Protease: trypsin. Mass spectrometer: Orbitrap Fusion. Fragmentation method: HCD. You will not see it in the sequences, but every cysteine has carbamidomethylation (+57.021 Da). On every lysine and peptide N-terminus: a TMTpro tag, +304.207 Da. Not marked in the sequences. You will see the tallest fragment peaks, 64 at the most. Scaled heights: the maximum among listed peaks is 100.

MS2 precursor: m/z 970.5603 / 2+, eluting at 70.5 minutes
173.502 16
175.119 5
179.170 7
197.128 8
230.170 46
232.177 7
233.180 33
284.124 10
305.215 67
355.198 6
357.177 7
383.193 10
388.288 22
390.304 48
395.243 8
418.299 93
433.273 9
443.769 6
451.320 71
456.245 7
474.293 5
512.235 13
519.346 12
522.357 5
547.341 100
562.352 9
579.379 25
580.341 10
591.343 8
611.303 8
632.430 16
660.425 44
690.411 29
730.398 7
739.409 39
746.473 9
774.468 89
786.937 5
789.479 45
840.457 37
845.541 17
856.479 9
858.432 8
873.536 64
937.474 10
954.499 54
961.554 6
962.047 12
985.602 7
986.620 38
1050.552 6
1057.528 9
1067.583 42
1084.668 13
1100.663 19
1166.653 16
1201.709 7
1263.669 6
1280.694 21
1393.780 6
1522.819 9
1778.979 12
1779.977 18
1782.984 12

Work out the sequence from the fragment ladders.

Precursor (2+) at m/z 970.5603: neutral mass 1939.106 Da.

Beginning at water plus a proton (19.018), read the y ions from the C-terminus:
y1 451.320: +432.302 = K(+304.21)
y2 579.379: +128.059 = Q
y3 739.409: +160.030 = C(+57.02)
y4 840.457: +101.048 = T
y5 954.499: +114.042 = N
y6 1067.583: +113.084 = L/I
y7 1166.653: +99.070 = V
y8 1280.694: +114.041 = N
y9 1393.780: +113.086 = L/I
y10 1522.819: +129.039 = E
From: last y ion; to: whole peptide (MH+); difference: 417.29 = L/I with the terminal +304.21

b series (read from the N-terminus; start 1.007, a proton):
b1 418.299: +417.292 = L/I with the terminal +304.21
b2 547.341: +129.042 = E
b3 660.425: +113.084 = L/I
b4 774.468: +114.043 = N
b5 873.536: +99.068 = V
b6 986.620: +113.084 = L/I
b7 1100.663: +114.043 = N
b8 1201.709: +101.046 = T
Between the last b ion and the whole peptide (MH+ - H2O): 720.39 = a gap, not read here

IEINVLNTCQK matches; calculated mass 1939.106 Da. The mass differences alone cannot distinguish L from I.

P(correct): 99%
Peak assignments: 547.341 [b2], 418.299 [b1], 774.468 [b4], 451.320 [y1], 305.215 [tag ion], 873.536 [b5], 954.499 [y5], 390.304 [a1], 660.425 [b3], 1067.583 [y6], 739.409 [y3], 986.620 [b6], 840.457 [y4], 579.379 [y2], 1280.694 [y8], 1100.663 [b7], 845.541 [a5], 632.430 [a3], 1166.653 [y7], 519.346 [a2], 962.047 [prec-NH3 2+], 937.474 [y5-NH3], 562.352 [y2-NH3], 746.473 [a4], 1522.819 [y10], 1201.709 [b8], 456.245 [internal EINV], 357.177 [internal EIN], 1393.780 [y9], 1050.552 [y6-NH3], 961.554 [prec-H2O 2+], 1263.669 [y8-NH3]